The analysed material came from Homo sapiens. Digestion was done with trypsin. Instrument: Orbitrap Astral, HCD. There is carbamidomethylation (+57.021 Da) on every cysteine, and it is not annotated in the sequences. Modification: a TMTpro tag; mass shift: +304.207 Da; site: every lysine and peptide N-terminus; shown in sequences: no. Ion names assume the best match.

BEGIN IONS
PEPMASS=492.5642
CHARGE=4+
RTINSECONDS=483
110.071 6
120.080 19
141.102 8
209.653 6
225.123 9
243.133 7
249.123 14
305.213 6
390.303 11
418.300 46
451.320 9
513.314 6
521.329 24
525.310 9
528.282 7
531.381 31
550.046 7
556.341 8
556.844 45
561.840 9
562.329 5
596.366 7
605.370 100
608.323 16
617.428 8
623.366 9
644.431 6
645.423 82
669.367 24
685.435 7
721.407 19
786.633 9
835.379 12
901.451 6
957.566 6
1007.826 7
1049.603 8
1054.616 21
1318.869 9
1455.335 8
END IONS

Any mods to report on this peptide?
No, nothing to report.

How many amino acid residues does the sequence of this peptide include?
Its length is 12 residues.

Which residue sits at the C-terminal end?
Lysine, symbol K.

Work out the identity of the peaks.
451.320 y1 +K | 685.435 y3 +PH | 521.329 y6^2 +SLR | 556.844 y7^2 +A | 605.370 y8^2 +P | 418.300 b1 +L | 531.381 b2 +L | 645.423 b3 +N | 596.366 y8-18^2 | 390.303 a1 | 617.428 a3 | 525.310 internal PASLR | 110.071 imm. H | 305.213 intact tag

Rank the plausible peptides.
LLNLPASLRPHK [high]

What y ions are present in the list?
y1, y3, y6, y7 and y8.

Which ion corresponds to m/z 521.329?
Ion y6^2 is the peak at m/z 521.329: the last 6 residues (SLRPHK), charge 2+.

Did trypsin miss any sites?
None present.

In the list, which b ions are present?
b1, b2 and b3.